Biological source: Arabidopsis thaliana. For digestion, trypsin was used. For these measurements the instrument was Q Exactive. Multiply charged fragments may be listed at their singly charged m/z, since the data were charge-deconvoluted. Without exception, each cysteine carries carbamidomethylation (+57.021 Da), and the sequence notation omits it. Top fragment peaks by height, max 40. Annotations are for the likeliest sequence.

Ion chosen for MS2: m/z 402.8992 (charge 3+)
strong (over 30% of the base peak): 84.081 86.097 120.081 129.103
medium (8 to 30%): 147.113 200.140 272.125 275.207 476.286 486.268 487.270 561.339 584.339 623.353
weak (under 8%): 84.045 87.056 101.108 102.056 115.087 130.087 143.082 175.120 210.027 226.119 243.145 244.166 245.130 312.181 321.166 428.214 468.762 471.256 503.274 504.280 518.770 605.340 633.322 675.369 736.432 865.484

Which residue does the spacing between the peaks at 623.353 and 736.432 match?
The two peaks differ by 113.079; this matches leucine or isoleucine (L/I), residue mass 113.084.

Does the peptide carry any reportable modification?
No, there is none to report.

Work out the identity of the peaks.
[(147.113, "y_1+ +K"), (275.207, "y_2+ +K"), (476.286, "y_4+ +SN"), (623.353, "y_5+ +F"), (312.181, "y_5++"), (736.432, "y_6+ +I"), (865.484, "y_7+ +E"), (468.762, "y_8++ +A"), (504.280, "y_9++ +A"), (200.140, "b_2+ +AK"), (471.256, "b_5+ +AAE"), (584.339, "b_6+ +I"), (129.103, "y_1-H2O+"), (130.087, "y_1-NH3+"), (605.340, "y_5-H2O+"), (115.087, "int AA-CO"), (143.082, "int AA"), (243.145, "int NK"), (272.125, "int AAE"), (84.045, "Imm-E-H2O"), (84.081, "Imm-K-NH3"), (86.097, "Imm-L/I"), (87.056, "Imm-N"), (101.108, "Imm-K"), (102.056, "Imm-E"), (120.081, "Imm-F")]

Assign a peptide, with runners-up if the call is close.
AKAAEIFSNKK
Estimated probability: 99%

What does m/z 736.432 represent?
mz=736.432; ion=y_6+; description=the last 6 residues (IFSNKK), charge 1+

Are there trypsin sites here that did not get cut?
The sequence shows 2: after K2 and K10.